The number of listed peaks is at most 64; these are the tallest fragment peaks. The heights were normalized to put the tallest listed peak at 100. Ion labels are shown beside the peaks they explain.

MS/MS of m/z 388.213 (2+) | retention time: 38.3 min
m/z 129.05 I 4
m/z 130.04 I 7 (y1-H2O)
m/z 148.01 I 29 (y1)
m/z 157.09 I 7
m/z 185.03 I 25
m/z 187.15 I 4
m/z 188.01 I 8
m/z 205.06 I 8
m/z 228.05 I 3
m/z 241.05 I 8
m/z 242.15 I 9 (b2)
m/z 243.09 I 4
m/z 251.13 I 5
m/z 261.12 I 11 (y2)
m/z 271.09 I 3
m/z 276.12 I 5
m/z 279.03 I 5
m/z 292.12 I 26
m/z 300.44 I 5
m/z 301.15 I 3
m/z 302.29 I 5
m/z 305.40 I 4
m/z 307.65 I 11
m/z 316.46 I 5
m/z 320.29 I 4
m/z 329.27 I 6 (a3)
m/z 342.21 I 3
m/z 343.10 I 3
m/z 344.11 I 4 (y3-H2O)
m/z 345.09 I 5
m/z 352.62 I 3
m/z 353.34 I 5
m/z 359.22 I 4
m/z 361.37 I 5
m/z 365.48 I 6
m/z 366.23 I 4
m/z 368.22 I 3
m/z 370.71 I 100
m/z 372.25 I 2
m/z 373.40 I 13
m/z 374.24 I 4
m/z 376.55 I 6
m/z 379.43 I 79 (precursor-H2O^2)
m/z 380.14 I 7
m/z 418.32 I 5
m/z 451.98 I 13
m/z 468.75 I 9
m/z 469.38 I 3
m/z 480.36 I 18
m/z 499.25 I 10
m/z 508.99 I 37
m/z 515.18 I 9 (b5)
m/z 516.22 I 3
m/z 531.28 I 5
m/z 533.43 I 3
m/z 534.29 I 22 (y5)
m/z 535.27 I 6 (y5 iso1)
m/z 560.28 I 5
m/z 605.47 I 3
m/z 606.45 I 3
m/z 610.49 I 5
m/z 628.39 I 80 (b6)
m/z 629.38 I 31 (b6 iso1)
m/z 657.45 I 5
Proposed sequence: KLDGTLE
Confidence: 0.70
Other candidates: none
Precursor neutral mass: 774.411 Da

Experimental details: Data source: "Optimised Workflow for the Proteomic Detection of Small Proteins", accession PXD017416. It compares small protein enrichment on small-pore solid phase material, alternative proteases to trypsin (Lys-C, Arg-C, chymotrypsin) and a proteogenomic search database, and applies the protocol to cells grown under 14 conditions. Sample details: organism: Bacillus subtilis; strain: 168 trp+; material: cells; extract: Arg-C digest; method: LTQ Orbitrap Elite, CID. The protease used was trypsin. The fragmentation method was CID. Low-resolution MS/MS; allow 0.5 m/z on fragment masses.